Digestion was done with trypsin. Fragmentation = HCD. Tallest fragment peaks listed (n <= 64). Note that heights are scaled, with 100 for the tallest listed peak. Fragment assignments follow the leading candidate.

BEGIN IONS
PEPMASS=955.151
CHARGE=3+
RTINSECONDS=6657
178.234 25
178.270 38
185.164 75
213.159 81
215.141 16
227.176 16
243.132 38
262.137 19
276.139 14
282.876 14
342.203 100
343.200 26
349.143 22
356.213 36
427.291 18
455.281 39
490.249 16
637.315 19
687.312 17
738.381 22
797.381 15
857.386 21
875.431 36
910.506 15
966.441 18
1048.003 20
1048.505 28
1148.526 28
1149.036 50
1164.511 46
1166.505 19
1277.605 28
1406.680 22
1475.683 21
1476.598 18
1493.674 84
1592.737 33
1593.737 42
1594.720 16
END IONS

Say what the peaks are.
262.137	y2
490.249	y4
637.315	y5
738.381	y6
875.431	y7
1164.511	y10
1277.605	y11
1493.674	y13
1592.737	y14
1048.003	y18++
1148.526	y20++
213.159	b2
342.203	b3
455.281	b4
1475.683	y13-H2O
185.164	a2
427.291	a4
227.176	LL internal
243.132	LE internal
1048.505	y18++ M+1
1149.036	y20++ M+1
1593.737	y14 M+1

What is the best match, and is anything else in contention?
VLELLSNFQNLVSEISSDHTFVEDK
Certainty: 99%
Runners-up: none

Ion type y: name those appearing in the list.
y2, y4, y5, y6, y7, y10, y11, y13, y14, y18 and y20.

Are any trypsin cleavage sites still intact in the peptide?
None were missed.

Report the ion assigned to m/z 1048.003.
The ion observed at m/z 1048.003 is y18++. It represents the last 18 residues (FQNLVSEISSDHTFVEDK), charge 2+.

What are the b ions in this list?
b2, b3 and b4.